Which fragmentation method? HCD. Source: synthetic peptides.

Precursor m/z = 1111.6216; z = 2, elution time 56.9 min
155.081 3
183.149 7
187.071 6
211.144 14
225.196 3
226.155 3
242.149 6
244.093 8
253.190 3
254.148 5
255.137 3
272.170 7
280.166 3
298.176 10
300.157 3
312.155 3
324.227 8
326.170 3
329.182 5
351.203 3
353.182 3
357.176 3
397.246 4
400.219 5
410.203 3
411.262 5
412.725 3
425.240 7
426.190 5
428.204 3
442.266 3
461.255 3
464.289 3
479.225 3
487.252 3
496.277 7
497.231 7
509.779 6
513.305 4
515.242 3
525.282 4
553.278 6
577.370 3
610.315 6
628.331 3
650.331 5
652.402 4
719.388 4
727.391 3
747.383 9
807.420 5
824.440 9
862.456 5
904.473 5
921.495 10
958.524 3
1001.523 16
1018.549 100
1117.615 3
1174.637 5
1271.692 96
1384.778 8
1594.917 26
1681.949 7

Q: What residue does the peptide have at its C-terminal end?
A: The residue is arginine (R).

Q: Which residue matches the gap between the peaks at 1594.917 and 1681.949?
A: The step is 87.032; serine (S) has residue mass 87.032 and matches it.

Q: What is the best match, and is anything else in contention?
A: GEGLALSPLLPGVPPPPAMGVPR [firm]

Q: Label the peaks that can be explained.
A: 272.170 y2; 727.391 y7; 824.440 y8; 921.495 y9; 1018.549 y10; 1117.615 y11; 1174.637 y12; 1271.692 y13; 1384.778 y14; 1594.917 y16; 1681.949 y17; 187.071 b2; 244.093 b3; 357.176 b4; 628.331 b7; 807.420 y8-NH3; 904.473 y9-NH3; 1001.523 y10-NH3; 410.203 b5-H2O; 610.315 b7-H2O; 329.182 a4; 155.081 internal PG; 183.149 internal PL-CO; 211.144 internal PL; 242.149 internal GLA; 254.148 internal PGV; 280.166 internal LSP-H2O; 298.176 internal LSP; 300.157 internal EGL; 324.227 internal PLL; 351.203 internal PGVP; 411.262 internal LSPL; 553.278 internal PPAMGV; 577.370 internal PLLPGV